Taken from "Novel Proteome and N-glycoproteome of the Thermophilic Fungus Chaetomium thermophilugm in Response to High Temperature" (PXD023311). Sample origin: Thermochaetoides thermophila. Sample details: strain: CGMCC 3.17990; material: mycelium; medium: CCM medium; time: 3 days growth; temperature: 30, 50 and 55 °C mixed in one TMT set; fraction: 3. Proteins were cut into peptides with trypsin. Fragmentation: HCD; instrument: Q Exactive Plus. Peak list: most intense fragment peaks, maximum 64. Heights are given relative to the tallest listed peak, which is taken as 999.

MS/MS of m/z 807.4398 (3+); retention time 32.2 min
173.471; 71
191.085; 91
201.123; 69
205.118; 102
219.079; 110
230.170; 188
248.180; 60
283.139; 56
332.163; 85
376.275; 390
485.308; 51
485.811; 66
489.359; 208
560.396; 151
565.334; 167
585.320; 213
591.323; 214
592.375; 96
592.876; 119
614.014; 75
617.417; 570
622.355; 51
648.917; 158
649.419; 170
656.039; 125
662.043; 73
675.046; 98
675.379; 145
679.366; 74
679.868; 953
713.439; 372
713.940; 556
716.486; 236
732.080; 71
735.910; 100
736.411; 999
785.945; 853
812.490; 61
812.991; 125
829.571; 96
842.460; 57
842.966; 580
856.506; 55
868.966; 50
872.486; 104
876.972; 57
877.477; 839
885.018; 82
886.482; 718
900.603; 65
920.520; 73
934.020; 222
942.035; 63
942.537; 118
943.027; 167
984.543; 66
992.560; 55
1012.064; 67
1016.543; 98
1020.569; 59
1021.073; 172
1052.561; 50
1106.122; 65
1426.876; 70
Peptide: (tmt)-ALK(tmt)ENDNDIVNSIM(ox)ALSV - high
Elemental formula: C98[13C]8H180N24[15N]2O35S
Calculated monoisotopic mass: 2419.3034 Da
Backbone bonds with an ion: 10 of 17
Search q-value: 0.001
Source protein: Nascent polypeptide-associated complex subunit alpha (CTHT_0014480, G0S1Q9)
Location: 185-202
Fragment ions: [(191.085, "internal-M(ox)A-CO"), (201.123, "internal-SI"), (205.118, "y_2"), (219.079, "internal-M(ox)A"), (230.170, "intact tag"), (332.163, "internal-IM(ox)A"), (565.334, "b_6^2+"), (622.355, "b_7^2+"), (679.868, "b_8^2+"), (736.411, "b_9^2+"), (785.945, "b_10^2+"), (842.966, "b_11^2+"), (877.477, "b_12-H2O^2+"), (886.482, "b_12^2+"), (934.020, "b_13-H2O^2+"), (943.027, "b_13^2+"), (1016.543, "b_14^2+")]